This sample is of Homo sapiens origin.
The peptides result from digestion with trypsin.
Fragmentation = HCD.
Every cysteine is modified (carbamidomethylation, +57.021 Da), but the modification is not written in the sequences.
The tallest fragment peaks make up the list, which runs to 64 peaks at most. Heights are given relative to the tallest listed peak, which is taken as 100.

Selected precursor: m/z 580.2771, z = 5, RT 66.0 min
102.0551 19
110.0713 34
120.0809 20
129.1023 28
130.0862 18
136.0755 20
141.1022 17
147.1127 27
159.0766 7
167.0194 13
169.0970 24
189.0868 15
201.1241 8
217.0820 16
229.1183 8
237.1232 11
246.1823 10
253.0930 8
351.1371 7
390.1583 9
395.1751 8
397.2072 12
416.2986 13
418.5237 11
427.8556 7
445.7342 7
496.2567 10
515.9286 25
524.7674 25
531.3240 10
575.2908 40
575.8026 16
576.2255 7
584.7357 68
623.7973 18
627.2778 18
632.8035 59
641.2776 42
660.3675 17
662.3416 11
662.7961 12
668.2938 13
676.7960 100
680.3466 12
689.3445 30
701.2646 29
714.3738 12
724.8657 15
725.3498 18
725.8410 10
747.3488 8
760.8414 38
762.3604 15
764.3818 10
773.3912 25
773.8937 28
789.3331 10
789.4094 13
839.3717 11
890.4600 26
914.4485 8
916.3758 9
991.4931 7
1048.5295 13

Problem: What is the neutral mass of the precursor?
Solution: 2896.349 Da, where the mass equals 5 times (m/z − 1.00728).

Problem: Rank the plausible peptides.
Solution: {"KDN(deam)GEFSHHDLAPALDTGTTEEDRLK": 0.99}

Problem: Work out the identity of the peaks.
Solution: 102.0551 is imm(E), 110.0713 is imm(H), 120.0809 is imm(F), 129.1023 is y1-H2O, 130.0862 is y1-NH3, 141.1022 is internal AP-CO, 147.1127 is y1, 159.0766 is internal TG, 169.0970 is internal AP, 189.0868 is internal DT-CO, 201.1241 is internal DL-CO, 217.0820 is internal DT, 229.1183 is internal DL, 253.0930 is internal HD, 397.2072 is internal DLAP, 416.2986 is y3, 427.8556 is b11^3+, 445.7342 is y7^2+, 496.2567 is y8^2+, 515.9286 is y14^3+, 524.7674 is y9^2+, 531.3240 is y4, 575.2908 is y10^2+, 576.2255 is b10-NH3^2+, 584.7357 is b10^2+, 623.7973 is y11-H2O^2+, 632.8035 is y11^2+, 641.2776 is b11^2+, 660.3675 is y5, 676.7960 is b12^2+, 680.3466 is y12-H2O^2+, 689.3445 is y12^2+, 724.8657 is y13^2+, 760.8414 is b14^2+, 764.3818 is y14-H2O^2+, 773.3912 is y14^2+, 773.8937 is y14^2+ M+1, 789.4094 is y6, 890.4600 is y7, 914.4485 is y17-NH3^2+, 916.3758 is b8, 1048.5295 is y9

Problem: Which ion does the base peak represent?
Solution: The peak at m/z 676.7960 is b12^2+: the first 12 residues (KDNGEFSHHDLA), charge 2+.

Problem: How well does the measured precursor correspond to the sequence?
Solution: We calculate m/z 580.2768, so the error is +0.6 ppm.

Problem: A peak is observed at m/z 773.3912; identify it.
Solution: mz=773.3912; ion=y14^2+; description=the last 14 residues (PALDTGTTEEDRLK), charge 2+

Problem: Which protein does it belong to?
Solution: Nuclear pore complex protein Nup107 (NUP107, P57740), residues 646 to 671.